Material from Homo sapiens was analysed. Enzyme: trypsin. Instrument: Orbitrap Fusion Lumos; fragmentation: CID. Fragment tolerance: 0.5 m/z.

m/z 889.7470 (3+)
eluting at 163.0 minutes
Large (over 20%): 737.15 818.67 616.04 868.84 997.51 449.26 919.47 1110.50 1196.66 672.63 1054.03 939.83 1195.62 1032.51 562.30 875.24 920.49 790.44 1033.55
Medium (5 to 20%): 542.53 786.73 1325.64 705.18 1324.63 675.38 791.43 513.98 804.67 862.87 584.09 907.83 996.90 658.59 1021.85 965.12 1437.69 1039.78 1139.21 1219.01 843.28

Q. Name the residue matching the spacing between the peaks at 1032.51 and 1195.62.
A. With a residue mass of 163.06, tyrosine (Y) matches the gap of 163.11.

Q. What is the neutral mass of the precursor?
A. The calculation (m/z − 1.00728) × 3 returns 2666.219 Da.

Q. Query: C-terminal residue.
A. Arginine (R)

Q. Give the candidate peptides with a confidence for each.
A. (tmt)-GQTEHDEGM(ox)LEYLEDIIGC(cam)GR [0.99]

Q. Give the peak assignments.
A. y4 = 449.26, y5 = 562.30, y6 = 675.38, y7 = 790.44, y8 = 919.47, y9 = 1032.51, y10 = 1195.62, y11 = 1324.63, y12 = 1437.69, b7^2 = 513.98, b8^2 = 542.53, b9^2 = 616.04, b10^2 = 672.63, b11^2 = 737.15, b12^2 = 818.67, b13^2 = 875.24, b14^2 = 939.83, b15^2 = 996.90, b17^2 = 1110.50, b19^2 = 1219.01, b10-H2O = 1325.64, y7 isotope = 791.43, y8 isotope = 920.49, y9 isotope = 1033.55

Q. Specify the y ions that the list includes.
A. y4, y5, y6, y7, y8, y9, y10, y11 and y12.

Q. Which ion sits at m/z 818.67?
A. The peak at m/z 818.67 is assigned to b12^2, which represents the first 12 residues (GQTEHDEGMLEY), charge 2+.